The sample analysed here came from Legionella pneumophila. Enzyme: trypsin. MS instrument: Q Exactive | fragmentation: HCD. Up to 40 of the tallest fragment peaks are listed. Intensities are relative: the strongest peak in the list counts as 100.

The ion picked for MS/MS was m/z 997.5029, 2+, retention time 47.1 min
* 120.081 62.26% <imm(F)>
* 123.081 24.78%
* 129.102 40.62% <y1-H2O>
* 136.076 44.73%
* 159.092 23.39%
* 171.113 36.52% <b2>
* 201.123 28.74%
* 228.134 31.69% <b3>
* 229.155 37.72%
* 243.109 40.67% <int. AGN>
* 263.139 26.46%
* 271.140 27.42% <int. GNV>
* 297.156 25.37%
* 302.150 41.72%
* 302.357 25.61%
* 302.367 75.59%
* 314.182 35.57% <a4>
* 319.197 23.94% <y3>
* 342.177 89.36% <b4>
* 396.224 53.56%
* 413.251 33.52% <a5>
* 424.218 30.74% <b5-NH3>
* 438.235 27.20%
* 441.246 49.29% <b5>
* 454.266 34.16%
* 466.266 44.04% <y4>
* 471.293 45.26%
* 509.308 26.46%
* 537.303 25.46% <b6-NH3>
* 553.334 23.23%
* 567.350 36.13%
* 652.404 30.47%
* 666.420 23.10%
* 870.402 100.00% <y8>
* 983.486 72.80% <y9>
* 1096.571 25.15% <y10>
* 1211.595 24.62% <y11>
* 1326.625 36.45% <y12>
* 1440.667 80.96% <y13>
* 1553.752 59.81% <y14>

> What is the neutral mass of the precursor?
Taking the proton mass 1.00728 off the m/z and then multiplying by 2 gives 1992.991 Da.

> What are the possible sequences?
VAGNVLNDDILGSMEFATK [high]

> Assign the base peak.
m/z 870.402 represents y8, namely the last 8 residues (GSMEFATK), charge 1+.

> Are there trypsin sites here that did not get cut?
No site was missed.

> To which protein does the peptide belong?
Carbonic anhydrase (cynT_3, A0A2S6EMK1), residues 113 to 131; it is shared, with other genes numbering 4.

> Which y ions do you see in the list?
y3, y4, y8, y9, y10, y11, y12, y13 and y14.